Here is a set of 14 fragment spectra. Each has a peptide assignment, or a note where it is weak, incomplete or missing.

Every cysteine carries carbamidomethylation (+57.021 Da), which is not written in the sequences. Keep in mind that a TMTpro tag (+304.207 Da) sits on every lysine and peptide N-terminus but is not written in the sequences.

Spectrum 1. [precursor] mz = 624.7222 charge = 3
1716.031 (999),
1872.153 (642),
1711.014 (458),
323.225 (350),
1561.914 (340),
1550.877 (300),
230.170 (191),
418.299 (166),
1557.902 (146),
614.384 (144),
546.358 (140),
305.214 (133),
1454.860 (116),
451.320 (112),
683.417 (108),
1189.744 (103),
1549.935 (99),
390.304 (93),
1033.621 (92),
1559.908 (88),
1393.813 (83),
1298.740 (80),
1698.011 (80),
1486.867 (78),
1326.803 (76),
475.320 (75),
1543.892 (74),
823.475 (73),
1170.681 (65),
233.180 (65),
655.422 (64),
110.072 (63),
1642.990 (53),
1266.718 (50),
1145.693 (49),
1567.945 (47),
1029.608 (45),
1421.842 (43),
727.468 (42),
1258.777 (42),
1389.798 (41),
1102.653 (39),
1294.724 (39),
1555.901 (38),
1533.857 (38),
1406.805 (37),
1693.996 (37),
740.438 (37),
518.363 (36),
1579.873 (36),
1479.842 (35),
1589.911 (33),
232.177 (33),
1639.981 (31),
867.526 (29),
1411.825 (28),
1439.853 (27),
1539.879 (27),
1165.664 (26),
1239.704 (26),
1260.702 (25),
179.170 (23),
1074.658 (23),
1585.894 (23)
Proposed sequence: GLAHGKTFK with an M+1 precursor
Posterior probability: 50%
Fragment ions: 110.072: immonium H, 305.214: intact tag, 451.320: y1, 475.320: b2, 518.363: a3, 546.358: b3, 655.422: a4, 683.417: b4, 740.438: b5

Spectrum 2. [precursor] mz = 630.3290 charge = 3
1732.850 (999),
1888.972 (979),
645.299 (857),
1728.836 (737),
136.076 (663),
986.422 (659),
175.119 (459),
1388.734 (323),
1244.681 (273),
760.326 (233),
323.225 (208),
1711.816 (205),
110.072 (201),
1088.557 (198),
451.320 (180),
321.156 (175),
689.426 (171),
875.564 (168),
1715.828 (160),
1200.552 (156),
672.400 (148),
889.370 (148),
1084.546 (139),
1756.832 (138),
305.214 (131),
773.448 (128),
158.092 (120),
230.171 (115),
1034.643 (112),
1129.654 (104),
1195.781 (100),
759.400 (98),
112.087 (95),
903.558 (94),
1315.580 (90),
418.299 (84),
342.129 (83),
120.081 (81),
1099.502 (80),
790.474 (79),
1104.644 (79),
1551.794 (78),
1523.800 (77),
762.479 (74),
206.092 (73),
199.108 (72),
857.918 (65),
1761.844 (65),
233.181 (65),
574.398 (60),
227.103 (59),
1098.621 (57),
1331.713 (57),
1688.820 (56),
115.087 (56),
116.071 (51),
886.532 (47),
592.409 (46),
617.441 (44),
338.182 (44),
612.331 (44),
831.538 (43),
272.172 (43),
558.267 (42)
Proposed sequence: IRDTLPEDSGYYR
Posterior probability: 99%
Calculated mass: 1887.9651 Da | Precursor error: +0.0 ppm | Protein match: Titin (TTN, A0A9F5I8Y1) | Peptide ends: one end was not made by the enzyme
Fragment ions: 112.087: immonium R-NH3, 136.076: immonium Y, 158.092: y1-NH3, 175.119: y1, 199.108: int(PE-CO), 227.103: int(PE), 305.214: intact tag, 321.156: y2-NH3, 338.182: y2, 342.129: int(PED), 418.299: b1, 558.267: y4, 574.398: b2, 645.299: y5, 672.400: b3-NH3, 689.426: b3, 760.326: y6, 762.479: a4, 773.448: b4-NH3, 790.474: b4, 875.564: a5, 886.532: b5-NH3, 889.370: y7, 903.558: b5, 986.422: y8, 1099.502: y9, 1129.654: b7, 1200.552: y10, 1244.681: b8, 1315.580: y11, 1331.713: b9, 1388.734: b10, 1523.800: a11, 1551.794: b11, 1888.972: precursor

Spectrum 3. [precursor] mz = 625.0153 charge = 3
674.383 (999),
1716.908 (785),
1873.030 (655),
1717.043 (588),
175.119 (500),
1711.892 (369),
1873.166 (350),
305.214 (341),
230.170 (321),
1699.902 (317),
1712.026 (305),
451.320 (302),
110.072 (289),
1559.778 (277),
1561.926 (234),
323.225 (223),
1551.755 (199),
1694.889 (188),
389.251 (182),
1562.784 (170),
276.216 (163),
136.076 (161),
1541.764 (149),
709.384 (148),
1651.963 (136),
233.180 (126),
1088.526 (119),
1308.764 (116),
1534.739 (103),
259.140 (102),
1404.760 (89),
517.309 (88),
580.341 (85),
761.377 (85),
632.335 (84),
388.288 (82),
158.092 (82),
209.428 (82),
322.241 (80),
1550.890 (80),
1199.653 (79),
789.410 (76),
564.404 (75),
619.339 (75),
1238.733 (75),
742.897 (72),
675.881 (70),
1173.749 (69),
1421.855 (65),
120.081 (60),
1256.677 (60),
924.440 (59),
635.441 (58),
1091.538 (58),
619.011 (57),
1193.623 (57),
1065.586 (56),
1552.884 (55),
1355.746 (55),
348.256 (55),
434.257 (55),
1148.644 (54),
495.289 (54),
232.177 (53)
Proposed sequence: W[Dioxidation]EKDGVELTR
Posterior probability: 90%
Calculated mass: 1872.0238 Da | Precursor error: +0.1 ppm | Protein match: Myosin-binding protein C, cardiac-type-like (LOC103067958, A0A9F2R9T7)
Fragment ions: 158.092: y1-NH3, 175.119: y1, 259.140: y2-NH3, 305.214: intact tag, 389.251: y3, 495.289: a1, 619.011: precursor-H2O^3, 619.339: precursor-NH3^3, 674.383: y6, 675.881: y9^2, 742.897: b7^2, 789.410: y7, 1199.653: b4, 1256.677: b5, 1355.746: b6, 1873.030: precursor

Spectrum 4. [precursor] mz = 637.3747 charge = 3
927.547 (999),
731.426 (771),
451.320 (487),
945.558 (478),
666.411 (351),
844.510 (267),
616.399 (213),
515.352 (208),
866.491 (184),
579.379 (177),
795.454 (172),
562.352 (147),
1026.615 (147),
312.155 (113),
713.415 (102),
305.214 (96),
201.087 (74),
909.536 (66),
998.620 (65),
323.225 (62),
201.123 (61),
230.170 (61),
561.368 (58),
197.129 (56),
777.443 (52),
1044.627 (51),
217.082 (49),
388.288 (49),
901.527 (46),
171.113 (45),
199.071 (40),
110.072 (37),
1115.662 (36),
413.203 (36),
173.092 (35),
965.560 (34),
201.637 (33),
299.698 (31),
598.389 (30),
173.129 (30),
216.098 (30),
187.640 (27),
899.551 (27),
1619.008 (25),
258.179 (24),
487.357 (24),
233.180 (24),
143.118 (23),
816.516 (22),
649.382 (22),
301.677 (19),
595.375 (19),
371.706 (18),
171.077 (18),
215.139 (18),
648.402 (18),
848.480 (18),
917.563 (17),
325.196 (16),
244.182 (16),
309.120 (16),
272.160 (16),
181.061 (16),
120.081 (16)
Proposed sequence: PLTDLTVAESQK
Posterior probability: 99%
Calculated mass: 1909.1017 Da | Precursor error: +0.3 ppm | Protein match: Titin (TTN, A0A9F5I8Y1)
Fragment ions: 143.118: int(VA-CO), 171.113: int(VA), 173.092: int(AE-CO), 173.129: int(TV-CO), 197.129: int(LT-H2O), 199.071: int(TD-H2O), 201.087: int(AE), 201.123: int(TV), 215.139: int(LT), 216.098: int(SQ), 217.082: int(TD), 272.160: int(TVA), 305.214: intact tag, 325.196: y3-NH3^2, 451.320: y1, 487.357: a2, 515.352: b2, 561.368: y2-H2O, 562.352: y2-NH3, 579.379: y2, 598.389: b3-H2O, 616.399: b3, 648.402: y3-H2O, 649.382: y3-NH3, 666.411: y3, 713.415: b4-H2O, 731.426: b4, 777.443: y4-H2O, 795.454: y4, 816.516: a5, 844.510: b5, 848.480: y5-H2O, 866.491: y5, 917.563: a6, 927.547: b6-H2O, 945.558: b6, 965.560: y6, 1026.615: b7-H2O, 1044.627: b7, 1115.662: b8

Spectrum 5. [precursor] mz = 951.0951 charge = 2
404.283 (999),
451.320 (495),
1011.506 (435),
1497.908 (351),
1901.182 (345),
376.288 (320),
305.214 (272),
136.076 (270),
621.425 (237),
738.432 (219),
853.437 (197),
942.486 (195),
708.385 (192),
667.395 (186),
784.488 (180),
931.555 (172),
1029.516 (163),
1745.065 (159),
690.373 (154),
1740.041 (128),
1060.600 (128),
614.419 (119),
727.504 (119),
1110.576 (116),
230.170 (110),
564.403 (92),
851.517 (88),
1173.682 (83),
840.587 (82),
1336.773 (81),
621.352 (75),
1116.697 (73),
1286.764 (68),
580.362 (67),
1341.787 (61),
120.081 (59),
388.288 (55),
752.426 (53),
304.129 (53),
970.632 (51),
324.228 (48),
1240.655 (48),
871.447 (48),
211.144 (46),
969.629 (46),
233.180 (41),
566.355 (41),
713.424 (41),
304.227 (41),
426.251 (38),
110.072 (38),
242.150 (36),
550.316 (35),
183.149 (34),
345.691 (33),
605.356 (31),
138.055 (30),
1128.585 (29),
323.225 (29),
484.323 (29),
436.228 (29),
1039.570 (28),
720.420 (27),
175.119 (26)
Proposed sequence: VPLLLEFYGLK with an M+1 precursor
Posterior probability: 99%
Calculated mass: 1899.1731 Da | Protein match: Neutral alpha-glucosidase AB (GANAB, A0A9F2RC19)
Fragment ions: 120.081: immonium F, 136.076: immonium Y, 183.149: int(PL-CO), 211.144: int(PL), 305.214: intact tag, 324.228: int(PLL), 376.288: a1, 404.283: b1, 451.320: y1, 564.403: y2, 566.355: int(PLLLE), 614.419: b3, 621.425: y3, 713.424: int(PLLLEF), 727.504: b4, 784.488: y4, 840.587: b5, 931.555: y5, 969.629: b6, 970.632: b6 isotope, 1060.600: y6, 1116.697: b7, 1173.682: y7, 1286.764: y8, 1336.773: b9

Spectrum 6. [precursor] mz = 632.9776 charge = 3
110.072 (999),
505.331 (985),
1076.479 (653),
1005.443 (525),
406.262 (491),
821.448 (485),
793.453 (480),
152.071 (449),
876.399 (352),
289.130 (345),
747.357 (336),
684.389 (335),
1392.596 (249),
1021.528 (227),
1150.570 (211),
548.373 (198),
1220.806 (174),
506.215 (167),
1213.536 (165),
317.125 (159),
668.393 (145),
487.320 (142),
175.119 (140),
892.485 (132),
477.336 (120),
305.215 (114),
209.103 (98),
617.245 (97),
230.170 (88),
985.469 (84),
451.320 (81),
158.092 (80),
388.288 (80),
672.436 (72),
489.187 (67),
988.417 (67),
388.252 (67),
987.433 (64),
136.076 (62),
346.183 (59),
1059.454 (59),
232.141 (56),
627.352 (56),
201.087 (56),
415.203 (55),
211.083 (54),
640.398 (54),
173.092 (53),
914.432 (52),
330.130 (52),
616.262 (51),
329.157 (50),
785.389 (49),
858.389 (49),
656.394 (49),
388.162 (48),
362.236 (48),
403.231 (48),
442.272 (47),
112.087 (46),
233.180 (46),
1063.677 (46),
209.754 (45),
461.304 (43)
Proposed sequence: TVYH[Oxidation]AEEIQCNGR
Posterior probability: 65%
Fragment ions: 110.072: immonium H, 112.087: immonium R-NH3, 136.076: immonium Y, 158.092: y1-NH3, 173.092: int(AE-CO), 175.119: y1, 201.087: int(AE), 232.141: y2, 289.130: int(YH[Oxidation]-CO), 305.215: intact tag, 317.125: int(YH[Oxidation]), 329.157: y3-NH3, 330.130: int(AEE), 346.183: y3, 388.162: int(YH[Oxidation]A), 406.262: b1, 477.336: a2, 487.320: b2-H2O, 489.187: y4-NH3, 505.331: b2, 506.215: y4, 617.245: y5-NH3, 640.398: a3, 668.393: b3, 747.357: y6, 793.453: a4, 821.448: b4, 858.389: y7-H2O, 876.399: y7, 892.485: b5, 987.433: y8-H2O, 988.417: y8-NH3, 1005.443: y8, 1021.528: b6, 1059.454: y9-NH3, 1076.479: y9, 1150.570: b7, 1392.596: y11

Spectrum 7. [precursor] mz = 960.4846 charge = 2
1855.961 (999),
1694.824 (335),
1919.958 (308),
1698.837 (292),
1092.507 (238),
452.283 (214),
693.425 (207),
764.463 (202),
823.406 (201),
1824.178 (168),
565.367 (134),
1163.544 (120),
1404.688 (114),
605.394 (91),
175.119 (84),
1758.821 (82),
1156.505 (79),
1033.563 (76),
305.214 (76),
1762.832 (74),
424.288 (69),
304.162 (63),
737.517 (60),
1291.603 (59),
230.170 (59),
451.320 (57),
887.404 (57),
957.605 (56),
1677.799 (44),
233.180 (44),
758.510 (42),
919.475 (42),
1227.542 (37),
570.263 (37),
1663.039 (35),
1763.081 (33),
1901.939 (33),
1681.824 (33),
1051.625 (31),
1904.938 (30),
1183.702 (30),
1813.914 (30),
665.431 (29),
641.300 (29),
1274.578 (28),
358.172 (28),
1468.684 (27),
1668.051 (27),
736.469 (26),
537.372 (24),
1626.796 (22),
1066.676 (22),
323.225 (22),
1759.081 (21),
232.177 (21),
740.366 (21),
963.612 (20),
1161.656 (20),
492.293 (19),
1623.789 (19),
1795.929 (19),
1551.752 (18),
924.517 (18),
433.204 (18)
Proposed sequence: FLQAPGDM[Oxidation]VAHEER
Posterior probability: 99%
Calculated mass: 1918.9532 Da | Precursor error: +0.8 ppm | Protein match: Myopalladin (MYPN, A0A9F5MU78) | Peptide ends: one end was not made by the enzyme
Fragment ions: 175.119: y1, 304.162: y2, 305.214: intact tag, 424.288: a1, 433.204: y3, 452.283: b1, 537.372: a2, 565.367: b2, 570.263: y4, 641.300: y5, 665.431: a3, 693.425: b3, 736.469: a4, 740.366: y6, 764.463: b4, 823.406: y7-CH4SO, 887.404: y7, 1033.563: b7, 1092.507: y10-CH4SO, 1156.505: y10, 1163.544: y11-CH4SO, 1227.542: y11, 1291.603: y12-CH4SO, 1404.688: y13-CH4SO, 1468.684: y13, 1919.958: precursor

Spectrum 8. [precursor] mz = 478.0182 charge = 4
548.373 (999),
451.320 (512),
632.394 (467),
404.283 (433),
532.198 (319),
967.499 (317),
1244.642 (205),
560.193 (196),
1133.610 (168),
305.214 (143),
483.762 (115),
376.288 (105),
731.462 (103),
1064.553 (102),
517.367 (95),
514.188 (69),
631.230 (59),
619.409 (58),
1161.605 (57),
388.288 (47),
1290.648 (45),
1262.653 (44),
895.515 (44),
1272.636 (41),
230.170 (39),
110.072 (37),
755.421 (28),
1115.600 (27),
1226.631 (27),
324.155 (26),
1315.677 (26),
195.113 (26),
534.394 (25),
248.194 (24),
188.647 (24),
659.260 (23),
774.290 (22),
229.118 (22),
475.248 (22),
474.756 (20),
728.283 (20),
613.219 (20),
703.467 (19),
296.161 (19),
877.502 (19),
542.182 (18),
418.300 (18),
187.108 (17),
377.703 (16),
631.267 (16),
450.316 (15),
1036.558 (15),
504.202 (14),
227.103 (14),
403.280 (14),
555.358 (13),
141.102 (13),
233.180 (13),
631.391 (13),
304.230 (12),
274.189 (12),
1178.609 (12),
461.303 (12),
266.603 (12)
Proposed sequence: VIDVPDPPEAPK with an aluminium ion in place of three protons (+23.958 Da); the site is not settled
Posterior probability: 90%
Protein match: Myosin-binding protein C, cardiac-type (LOC103059827, A0A9F2QZM3)
Fragment ions: 195.113: int(PP), 227.103: int(PE), 229.118: int(ID), 305.214: intact tag, 324.155: int(PPE), 376.288: a1, 404.283: b1, 451.320: y1, 517.367: b2, 548.373: y2, 560.193: int(PD[Cation:Al]PPE), 619.409: y3, 631.230: int(PD[Cation:Al]PPEA), 632.394: b3, 703.467: a4, 731.462: b4, 967.499: b6, 1036.558: a7, 1064.553: b7, 1133.610: a8, 1161.605: b8, 1262.653: a9, 1272.636: b9-H2O, 1290.648: b9

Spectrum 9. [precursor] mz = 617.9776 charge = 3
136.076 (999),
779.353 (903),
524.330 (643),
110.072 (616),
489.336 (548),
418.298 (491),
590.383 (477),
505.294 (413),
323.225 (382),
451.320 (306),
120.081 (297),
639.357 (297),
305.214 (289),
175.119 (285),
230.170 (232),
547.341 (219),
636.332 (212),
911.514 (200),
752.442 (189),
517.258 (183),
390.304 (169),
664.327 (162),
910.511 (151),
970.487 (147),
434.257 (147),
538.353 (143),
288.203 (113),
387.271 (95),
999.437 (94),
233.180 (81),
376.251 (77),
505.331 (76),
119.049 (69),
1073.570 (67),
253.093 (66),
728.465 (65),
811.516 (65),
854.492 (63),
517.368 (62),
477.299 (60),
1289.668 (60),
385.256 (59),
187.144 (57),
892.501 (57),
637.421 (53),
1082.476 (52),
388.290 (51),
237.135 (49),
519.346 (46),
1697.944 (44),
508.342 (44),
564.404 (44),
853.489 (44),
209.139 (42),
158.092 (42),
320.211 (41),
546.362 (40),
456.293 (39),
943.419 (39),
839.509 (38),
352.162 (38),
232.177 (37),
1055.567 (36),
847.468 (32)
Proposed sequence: D[Dehydrated]DFDYGTIDHVIR
Posterior probability: 45%
Next best: DD[Dehydrated]FDYGTIDHVIR [45%]
Protein match: NAD(P) transhydrogenase, mitochondrial (LOC103052898, A0A9F2NHG5)
Fragment ions, taking the likeliest candidate: 110.072: immonium H, 120.081: immonium F, 136.076: immonium Y, 158.092: y1-NH3, 175.119: y1, 209.139: int(HV-CO), 237.135: int(HV), 253.093: int(DH), 288.203: y2, 305.214: intact tag, 352.162: int(DHV), 387.271: y3, 517.258: b2, 524.330: y4, 636.332: a3, 639.357: y5, 664.327: b3, 752.442: y6, 779.353: b4, 853.489: y7, 892.501: y8-H2O, 910.511: y8, 999.437: b6, 1055.567: y9-H2O, 1073.570: y9, 1082.476: b7-H2O

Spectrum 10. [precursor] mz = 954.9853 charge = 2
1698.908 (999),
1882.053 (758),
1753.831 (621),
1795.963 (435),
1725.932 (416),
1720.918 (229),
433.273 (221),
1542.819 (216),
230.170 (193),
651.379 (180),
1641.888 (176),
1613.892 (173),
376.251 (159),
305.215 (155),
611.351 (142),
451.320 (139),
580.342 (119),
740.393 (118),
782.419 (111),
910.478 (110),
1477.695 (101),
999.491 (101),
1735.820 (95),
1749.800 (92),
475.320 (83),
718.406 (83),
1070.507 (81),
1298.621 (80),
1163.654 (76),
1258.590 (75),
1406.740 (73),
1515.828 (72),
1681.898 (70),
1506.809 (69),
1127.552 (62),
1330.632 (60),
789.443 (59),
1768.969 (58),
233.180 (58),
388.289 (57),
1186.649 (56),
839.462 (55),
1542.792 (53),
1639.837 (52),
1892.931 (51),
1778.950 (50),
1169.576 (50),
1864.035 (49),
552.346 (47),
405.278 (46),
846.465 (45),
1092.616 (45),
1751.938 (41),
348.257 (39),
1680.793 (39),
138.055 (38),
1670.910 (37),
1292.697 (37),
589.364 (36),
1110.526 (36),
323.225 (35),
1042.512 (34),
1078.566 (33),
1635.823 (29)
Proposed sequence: QFAMQCVQ[Deamidated]CK
Posterior probability: 99%
Calculated mass: 1907.9553 Da | Precursor error: +0.4 ppm | Protein match: Four and a half LIM domains protein 2 (FHL2, A0A9F2R1F9)
Fragment ions: 305.215: intact tag, 405.278: a1, 433.273: b1, 451.320: y1, 552.346: a2, 580.342: b2, 611.351: y2, 651.379: b3, 740.393: y3, 782.419: b4, 839.462: y4, 910.478: b5, 999.491: y5, 1042.512: a6, 1070.507: b6, 1110.526: y6-NH3, 1127.552: y6, 1169.576: b7, 1258.590: y7, 1298.621: b8

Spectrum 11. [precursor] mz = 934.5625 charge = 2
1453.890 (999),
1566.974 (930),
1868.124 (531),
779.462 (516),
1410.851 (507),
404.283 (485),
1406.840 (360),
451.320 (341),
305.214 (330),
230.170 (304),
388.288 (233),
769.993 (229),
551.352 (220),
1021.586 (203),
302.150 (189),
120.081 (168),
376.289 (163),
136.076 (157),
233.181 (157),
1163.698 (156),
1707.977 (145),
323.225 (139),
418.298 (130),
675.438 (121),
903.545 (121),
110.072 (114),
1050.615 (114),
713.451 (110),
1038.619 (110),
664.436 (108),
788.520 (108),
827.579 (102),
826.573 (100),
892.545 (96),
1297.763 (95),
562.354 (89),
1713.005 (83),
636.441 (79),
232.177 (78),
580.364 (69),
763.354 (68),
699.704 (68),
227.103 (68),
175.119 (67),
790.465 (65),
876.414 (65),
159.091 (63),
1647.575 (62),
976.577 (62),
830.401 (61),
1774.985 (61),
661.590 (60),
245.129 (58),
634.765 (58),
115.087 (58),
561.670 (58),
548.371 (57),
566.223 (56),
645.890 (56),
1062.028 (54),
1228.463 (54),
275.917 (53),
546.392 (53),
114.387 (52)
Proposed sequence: VFLDIEKLPW
Posterior probability: 99%
Calculated mass: 1867.1105 Da | Precursor error: -0.0 ppm | Protein match: Alpha-1,4 glucan phosphorylase (PYGL, A0A9F2R5Y2) | Peptide ends: one end was not made by the enzyme
Fragment ions: 120.081: immonium F, 159.091: immonium W, 302.150: y2, 305.214: intact tag, 376.289: a1, 404.283: b1, 551.352: b2, 636.441: a3, 664.436: b3, 675.438: int(IEK), 779.462: b4, 788.520: int(IEKL), 790.465: int(DIEK), 892.545: b5, 976.577: y5, 1021.586: b6, 1453.890: b7, 1566.974: b8, 1868.124: precursor

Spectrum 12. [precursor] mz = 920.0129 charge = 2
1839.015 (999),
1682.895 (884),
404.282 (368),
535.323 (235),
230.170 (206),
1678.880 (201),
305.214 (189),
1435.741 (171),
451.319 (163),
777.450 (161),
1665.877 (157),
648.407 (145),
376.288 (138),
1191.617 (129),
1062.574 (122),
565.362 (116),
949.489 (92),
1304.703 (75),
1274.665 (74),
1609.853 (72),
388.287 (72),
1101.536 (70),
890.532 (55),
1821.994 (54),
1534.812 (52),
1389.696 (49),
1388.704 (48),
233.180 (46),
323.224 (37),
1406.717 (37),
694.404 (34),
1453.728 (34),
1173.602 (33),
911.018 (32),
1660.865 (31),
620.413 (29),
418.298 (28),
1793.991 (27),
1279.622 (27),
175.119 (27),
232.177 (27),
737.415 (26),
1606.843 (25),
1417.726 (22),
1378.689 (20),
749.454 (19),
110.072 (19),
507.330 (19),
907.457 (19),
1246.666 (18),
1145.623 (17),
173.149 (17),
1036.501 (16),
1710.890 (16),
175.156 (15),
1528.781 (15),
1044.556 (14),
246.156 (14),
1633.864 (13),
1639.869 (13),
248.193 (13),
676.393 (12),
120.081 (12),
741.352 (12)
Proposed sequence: VMIELD[Dehydrated]GTENK
Posterior probability: 90%
Calculated mass: 1838.0105 Da | Precursor error: +0.4 ppm | Protein match: Alpha-enolase (LOC103048343, A0A9F2WH56)
Fragment ions: 305.214: intact tag, 376.288: a1, 404.282: b1, 451.319: y1, 507.330: a2, 535.323: b2, 565.362: y2, 620.413: a3, 648.407: b3, 676.393: y3-H2O, 694.404: y3, 749.454: a4, 777.450: b4, 890.532: b5, 949.489: y6, 1062.574: y7, 1145.623: b8, 1173.602: y8-H2O, 1191.617: y8, 1246.666: a9, 1274.665: b9, 1304.703: y9, 1388.704: b10, 1389.696: b10 isotope, 1417.726: y10-H2O, 1435.741: y10, 1839.015: precursor

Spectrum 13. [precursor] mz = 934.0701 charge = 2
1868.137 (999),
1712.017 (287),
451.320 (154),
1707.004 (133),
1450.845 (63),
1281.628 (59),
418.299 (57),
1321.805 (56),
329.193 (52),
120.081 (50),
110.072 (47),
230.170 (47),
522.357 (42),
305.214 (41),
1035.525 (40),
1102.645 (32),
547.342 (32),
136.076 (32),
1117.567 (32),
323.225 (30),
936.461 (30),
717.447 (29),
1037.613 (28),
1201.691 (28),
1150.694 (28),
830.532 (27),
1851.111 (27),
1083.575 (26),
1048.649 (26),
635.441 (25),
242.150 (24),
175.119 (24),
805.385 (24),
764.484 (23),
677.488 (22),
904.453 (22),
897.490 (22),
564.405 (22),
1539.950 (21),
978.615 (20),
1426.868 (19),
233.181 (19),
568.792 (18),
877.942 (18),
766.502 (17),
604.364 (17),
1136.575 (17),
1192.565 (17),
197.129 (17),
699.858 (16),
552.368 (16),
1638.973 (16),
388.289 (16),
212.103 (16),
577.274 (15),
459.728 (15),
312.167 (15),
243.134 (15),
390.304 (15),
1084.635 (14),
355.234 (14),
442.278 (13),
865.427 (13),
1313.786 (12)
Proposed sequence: LQ[Deamidated]GLLNSAPLLLPGR
Posterior probability: 60%
Next best: LQ[Deamidated]GILNSAPLLLPGR [30%]
Fragment ions, taking the likeliest candidate: 175.119: y1, 305.214: intact tag, 312.167: y3-NH3, 329.193: y3, 390.304: a1, 418.299: b1, 442.278: y4, 547.342: b2, 604.364: b3, 717.447: b4, 830.532: b5, 1037.613: y10, 1084.635: b8-H2O, 1102.645: b8, 1150.694: y11

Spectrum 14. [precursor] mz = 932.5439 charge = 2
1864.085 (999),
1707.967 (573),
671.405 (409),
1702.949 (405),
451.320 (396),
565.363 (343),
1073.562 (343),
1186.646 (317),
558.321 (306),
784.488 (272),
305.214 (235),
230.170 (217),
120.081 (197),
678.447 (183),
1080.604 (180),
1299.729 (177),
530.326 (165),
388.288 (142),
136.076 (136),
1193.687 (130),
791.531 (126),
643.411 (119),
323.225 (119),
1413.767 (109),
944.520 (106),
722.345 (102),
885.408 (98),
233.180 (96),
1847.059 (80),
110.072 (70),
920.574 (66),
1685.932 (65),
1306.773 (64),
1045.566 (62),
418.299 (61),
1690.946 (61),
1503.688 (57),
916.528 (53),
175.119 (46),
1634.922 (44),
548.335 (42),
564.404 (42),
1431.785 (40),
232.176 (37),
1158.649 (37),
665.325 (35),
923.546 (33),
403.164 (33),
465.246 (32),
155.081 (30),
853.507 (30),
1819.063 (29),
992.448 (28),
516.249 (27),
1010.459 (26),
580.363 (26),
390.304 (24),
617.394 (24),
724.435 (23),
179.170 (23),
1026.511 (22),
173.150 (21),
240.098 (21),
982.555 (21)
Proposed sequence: D[Dehydrated]GVILCELINK
Posterior probability: 85%
Calculated mass: 1863.0785 Da | Precursor error: -2.8 ppm
Fragment ions: 305.214: intact tag, 403.164: int(LCE), 451.320: y1, 516.249: int(ILCE), 530.326: a3, 548.335: y2-NH3, 558.321: b3, 565.363: y2, 643.411: a4, 671.405: b4, 678.447: y3, 784.488: b5, 791.531: y4, 916.528: a6, 920.574: y5, 923.546: precursor-H2O^2, 944.520: b6, 1045.566: a7, 1073.562: b7, 1080.604: y6, 1158.649: a8, 1186.646: b8, 1193.687: y7, 1299.729: b9, 1306.773: y8, 1413.767: b10, 1864.085: precursor

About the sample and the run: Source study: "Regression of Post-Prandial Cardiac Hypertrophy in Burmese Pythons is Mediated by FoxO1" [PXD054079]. Species: Python bivittatus. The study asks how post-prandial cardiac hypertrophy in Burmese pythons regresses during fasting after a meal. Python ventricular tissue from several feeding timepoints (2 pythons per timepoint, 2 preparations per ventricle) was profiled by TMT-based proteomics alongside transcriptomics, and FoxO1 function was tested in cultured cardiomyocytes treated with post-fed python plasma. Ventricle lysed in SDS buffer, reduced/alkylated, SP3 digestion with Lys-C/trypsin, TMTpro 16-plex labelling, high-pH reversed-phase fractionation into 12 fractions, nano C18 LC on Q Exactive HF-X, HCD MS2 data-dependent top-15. Protein cleavage by trypsin. Instrument for these spectra: Q Exactive HF-X. Where isotope peaks gave a fragment's charge, it was converted to its singly charged m/z.